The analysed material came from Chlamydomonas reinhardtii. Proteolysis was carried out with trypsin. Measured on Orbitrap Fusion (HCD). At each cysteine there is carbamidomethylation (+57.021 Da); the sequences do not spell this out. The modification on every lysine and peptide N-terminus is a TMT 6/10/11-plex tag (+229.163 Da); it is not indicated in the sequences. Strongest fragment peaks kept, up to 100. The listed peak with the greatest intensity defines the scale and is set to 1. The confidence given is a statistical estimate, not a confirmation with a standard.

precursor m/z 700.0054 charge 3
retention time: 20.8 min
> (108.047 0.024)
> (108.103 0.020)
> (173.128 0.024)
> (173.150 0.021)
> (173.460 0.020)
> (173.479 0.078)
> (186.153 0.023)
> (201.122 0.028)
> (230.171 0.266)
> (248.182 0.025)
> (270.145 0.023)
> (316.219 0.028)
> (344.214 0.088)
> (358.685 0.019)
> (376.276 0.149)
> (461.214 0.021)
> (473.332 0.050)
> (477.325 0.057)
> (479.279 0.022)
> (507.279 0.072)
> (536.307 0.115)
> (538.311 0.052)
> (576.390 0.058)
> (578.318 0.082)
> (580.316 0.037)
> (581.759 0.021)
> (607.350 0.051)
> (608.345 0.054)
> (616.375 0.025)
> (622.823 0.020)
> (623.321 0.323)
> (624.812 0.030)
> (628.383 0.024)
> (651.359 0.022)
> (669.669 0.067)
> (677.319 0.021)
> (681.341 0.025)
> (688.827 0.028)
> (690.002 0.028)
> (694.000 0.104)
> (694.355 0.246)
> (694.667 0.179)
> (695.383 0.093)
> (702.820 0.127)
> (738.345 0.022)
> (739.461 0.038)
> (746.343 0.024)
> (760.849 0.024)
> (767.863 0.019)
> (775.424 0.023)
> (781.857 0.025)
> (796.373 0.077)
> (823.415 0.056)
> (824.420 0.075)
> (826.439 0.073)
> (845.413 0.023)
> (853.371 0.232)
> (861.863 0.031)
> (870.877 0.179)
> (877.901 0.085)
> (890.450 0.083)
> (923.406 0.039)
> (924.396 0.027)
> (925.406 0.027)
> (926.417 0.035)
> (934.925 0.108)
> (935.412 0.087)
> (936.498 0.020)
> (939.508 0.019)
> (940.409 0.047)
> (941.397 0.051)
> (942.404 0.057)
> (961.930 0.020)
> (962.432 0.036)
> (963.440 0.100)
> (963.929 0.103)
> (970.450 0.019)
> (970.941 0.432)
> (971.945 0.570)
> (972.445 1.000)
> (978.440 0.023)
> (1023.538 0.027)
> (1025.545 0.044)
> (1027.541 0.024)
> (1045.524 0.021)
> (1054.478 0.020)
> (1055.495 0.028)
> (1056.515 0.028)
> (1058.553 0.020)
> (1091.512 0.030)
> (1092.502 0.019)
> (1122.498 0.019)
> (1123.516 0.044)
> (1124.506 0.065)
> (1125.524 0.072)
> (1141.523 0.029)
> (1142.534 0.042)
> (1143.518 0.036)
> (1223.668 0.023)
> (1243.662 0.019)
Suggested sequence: NYACDSLSIESACK, carrying a sodium ion in place of a proton (+21.982 Da) at an undetermined site (high, 90%)
Protein match: Uncharacterized protein (CHLRE_16g680250v5, A0A2K3CV38)
Position in protein: 87-100
Neutral mass: 2096.994 Da
Peaks accounted for: 230.171 cleaved tag | 316.219 a1 | 344.214 b1 | 376.276 y1 | 479.279 a2 | 507.279 b2 | 536.307 y2 | 578.318 b3 | 607.350 y3 | 623.321 y9++ | 694.000 precursor-H2O+++ | 738.345 b4 | 760.849 y11++ | 796.373 y12++ | 845.413 y5 | 853.371 b5 | 877.901 y13++ | 940.409 b6 | 1045.524 y7 | 1122.498 b8-H2O